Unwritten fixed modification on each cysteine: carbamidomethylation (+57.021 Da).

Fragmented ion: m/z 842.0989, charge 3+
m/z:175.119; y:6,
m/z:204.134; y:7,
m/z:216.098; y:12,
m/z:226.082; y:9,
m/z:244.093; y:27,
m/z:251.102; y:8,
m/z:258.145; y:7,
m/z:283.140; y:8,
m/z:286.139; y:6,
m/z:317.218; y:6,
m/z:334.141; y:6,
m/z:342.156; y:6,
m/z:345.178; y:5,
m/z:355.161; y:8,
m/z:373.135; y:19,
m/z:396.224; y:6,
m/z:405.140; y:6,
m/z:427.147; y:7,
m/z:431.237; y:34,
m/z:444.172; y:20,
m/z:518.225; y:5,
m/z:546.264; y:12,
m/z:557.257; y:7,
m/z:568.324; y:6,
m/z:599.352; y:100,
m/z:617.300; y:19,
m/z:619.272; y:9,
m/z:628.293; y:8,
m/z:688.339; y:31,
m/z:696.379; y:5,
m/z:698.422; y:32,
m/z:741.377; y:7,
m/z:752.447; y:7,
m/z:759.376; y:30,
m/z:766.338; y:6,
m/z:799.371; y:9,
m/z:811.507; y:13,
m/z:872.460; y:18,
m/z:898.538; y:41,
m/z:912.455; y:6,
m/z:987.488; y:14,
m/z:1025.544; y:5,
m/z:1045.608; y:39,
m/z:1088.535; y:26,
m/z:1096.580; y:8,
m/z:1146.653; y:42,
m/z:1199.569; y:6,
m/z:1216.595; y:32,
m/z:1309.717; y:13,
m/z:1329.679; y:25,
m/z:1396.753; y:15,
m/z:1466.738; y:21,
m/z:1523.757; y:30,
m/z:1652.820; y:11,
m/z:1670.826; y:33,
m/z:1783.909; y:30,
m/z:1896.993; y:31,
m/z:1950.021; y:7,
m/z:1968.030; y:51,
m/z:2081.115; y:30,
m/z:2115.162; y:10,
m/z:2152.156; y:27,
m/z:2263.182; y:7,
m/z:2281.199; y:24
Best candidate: NEEALALLFGHLQTDLAAADGQAR (0.99)
Modifications: none | Chemical formula: C109H174N32O37 | Mass error: +1.2 ppm | Explained intensity: 60% | Bonds covered: 20 of 23 | From protein: Co-chaperone YbbN (HWQ14_21985, A0A7H8UN95) | Taxon: Enterobacter cloacae | Measured neutral mass: 2523.275 Da
Explained peaks: 175.119 = y1+, 431.237 = y4+, 546.264 = y5+, 617.300 = y6+, 688.339 = y7+, 759.376 = y8+, 872.460 = y9+, 987.488 = y10+, 1088.535 = y11+, 1216.595 = y12+, 1329.679 = y13+, 1466.738 = y14+, 1523.757 = y15+, 1670.826 = y16+, 1783.909 = y17+, 1896.993 = y18+, 1968.030 = y19+, 2081.115 = y20+, 2152.156 = y21+, 2281.199 = y22+, 244.093 = b2+, 373.135 = b3+, 444.172 = b4+, 557.257 = b5+, 628.293 = b6+, 741.377 = b7+, 1652.820 = b15+, 1199.569 = y12-NH3+, 1950.021 = y19-H2O+, 2263.182 = y22-H2O+, 226.082 = b2-H2O+, 427.147 = b4-NH3+, 216.098 = a2+, 342.156 = FGH internal

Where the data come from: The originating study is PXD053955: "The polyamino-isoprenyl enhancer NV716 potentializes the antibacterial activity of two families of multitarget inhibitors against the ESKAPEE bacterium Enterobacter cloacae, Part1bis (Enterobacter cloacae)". Organism: Enterobacter cloacae. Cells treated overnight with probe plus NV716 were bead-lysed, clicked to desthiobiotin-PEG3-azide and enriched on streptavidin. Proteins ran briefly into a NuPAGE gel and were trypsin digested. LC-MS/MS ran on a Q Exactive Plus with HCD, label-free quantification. Sample conditions: strain: ATCC 23355; material: cell lysate; extract: streptavidin enrichment of click-labelled proteins. Protease used: trypsin. Instrument used: Q Exactive Plus. Fragment peaks have been charge-reduced to 1+ wherever their charge could be determined.